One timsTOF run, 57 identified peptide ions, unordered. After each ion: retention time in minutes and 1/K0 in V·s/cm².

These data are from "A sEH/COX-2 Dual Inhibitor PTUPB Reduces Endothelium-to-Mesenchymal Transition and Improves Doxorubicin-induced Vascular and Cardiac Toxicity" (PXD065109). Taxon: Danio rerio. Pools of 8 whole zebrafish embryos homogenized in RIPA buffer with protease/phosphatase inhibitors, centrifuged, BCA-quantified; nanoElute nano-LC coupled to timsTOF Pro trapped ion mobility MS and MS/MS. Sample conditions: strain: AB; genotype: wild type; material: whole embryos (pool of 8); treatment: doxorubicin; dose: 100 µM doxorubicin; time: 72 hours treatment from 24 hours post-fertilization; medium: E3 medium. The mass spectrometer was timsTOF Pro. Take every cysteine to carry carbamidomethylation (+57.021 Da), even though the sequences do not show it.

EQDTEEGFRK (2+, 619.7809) RT 19.1 min; 1/K0 = 0.862
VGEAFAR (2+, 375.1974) RT 23.1 min; 1/K0 = 0.709
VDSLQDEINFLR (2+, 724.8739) RT 67.3 min; 1/K0 = 0.993
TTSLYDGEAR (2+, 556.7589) RT 24.3 min; 1/K0 = 0.847
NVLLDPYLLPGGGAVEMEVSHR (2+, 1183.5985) RT 68.5 min; 1/K0 = 1.256
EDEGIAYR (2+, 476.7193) RT 23.5 min; 1/K0 = 0.787
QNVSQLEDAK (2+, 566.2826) RT 23.5 min; 1/K0 = 0.854
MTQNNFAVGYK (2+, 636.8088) RT 59.2 min; 1/K0 = 0.893
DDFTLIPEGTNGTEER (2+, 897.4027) RT 64.9 min; 1/K0 = 1.040
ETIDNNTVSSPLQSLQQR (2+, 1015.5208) RT 61.7 min; 1/K0 = 1.124
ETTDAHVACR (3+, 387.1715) RT 17.3 min; 1/K0 = 0.734
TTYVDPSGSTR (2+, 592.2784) RT 22.9 min; 1/K0 = 0.852
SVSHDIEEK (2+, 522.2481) RT 18.4 min; 1/K0 = 0.838
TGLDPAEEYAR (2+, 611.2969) RT 58.3 min; 1/K0 = 0.888
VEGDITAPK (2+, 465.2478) RT 23.4 min; 1/K0 = 0.788
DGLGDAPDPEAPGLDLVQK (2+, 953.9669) RT 64.3 min; 1/K0 = 1.095
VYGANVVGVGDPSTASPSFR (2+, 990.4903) RT 66.6 min; 1/K0 = 1.106
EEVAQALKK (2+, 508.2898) RT 21.6 min; 1/K0 = 0.841
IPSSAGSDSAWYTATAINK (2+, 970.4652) RT 64.5 min; 1/K0 = 1.108
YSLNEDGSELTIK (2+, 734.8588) RT 61.9 min; 1/K0 = 0.967
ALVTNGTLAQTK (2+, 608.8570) RT 58.6 min; 1/K0 = 0.900
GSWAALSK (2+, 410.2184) RT 29.6 min; 1/K0 = 0.734
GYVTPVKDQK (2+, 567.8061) RT 21.2 min; 1/K0 = 0.883
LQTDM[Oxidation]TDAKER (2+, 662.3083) RT 17.5 min; 1/K0 = 0.934
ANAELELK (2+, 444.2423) RT 27.6 min; 1/K0 = 0.773
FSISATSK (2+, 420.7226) RT 27.4 min; 1/K0 = 0.736
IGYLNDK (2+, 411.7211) RT 26.0 min; 1/K0 = 0.740
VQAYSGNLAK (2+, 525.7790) RT 24.0 min; 1/K0 = 0.835
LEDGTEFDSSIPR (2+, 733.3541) RT 59.6 min; 1/K0 = 0.947
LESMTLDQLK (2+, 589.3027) RT 67.0 min; 1/K0 = 0.880
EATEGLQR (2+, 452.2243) RT 19.0 min; 1/K0 = 0.752
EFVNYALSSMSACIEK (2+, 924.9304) RT 67.2 min; 1/K0 = 1.095
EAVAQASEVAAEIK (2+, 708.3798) RT 58.5 min; 1/K0 = 0.973
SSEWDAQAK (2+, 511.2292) RT 22.0 min; 1/K0 = 0.790
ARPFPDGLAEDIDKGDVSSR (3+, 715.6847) RT 68.9 min; 1/K0 = 0.916
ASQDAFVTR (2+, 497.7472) RT 24.4 min; 1/K0 = 0.804
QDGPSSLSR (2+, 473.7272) RT 20.1 min; 1/K0 = 0.788
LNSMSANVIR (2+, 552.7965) RT 60.8 min; 1/K0 = 0.845
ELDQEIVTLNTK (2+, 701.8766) RT 63.1 min; 1/K0 = 0.955
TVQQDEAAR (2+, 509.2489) RT 15.9 min; 1/K0 = 0.794
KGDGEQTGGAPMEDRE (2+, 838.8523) RT 20.2 min; 1/K0 = 0.985
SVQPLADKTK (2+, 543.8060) RT 20.6 min; 1/K0 = 0.849
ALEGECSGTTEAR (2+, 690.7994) RT 20.7 min; 1/K0 = 0.914
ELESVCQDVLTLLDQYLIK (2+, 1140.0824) RT 69.1 min; 1/K0 = 1.219
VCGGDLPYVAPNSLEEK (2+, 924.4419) RT 63.9 min; 1/K0 = 1.094
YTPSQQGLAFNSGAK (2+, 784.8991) RT 58.3 min; 1/K0 = 0.997
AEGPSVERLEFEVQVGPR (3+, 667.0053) RT 67.9 min; 1/K0 = 0.824
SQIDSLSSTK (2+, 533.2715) RT 24.1 min; 1/K0 = 0.843
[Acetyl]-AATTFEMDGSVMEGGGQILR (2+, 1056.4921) RT 60.9 min; 1/K0 = 1.240
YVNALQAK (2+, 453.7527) RT 24.8 min; 1/K0 = 0.781
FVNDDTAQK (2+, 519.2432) RT 19.3 min; 1/K0 = 0.811
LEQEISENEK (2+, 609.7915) RT 22.2 min; 1/K0 = 0.869
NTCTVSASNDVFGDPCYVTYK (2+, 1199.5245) RT 63.0 min; 1/K0 = 1.215
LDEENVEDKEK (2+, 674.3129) RT 20.4 min; 1/K0 = 0.965
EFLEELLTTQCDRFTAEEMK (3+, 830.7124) RT 68.5 min; 1/K0 = 0.933
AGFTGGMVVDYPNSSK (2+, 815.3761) RT 64.7 min; 1/K0 = 1.017
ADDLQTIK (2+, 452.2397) RT 24.7 min; 1/K0 = 0.772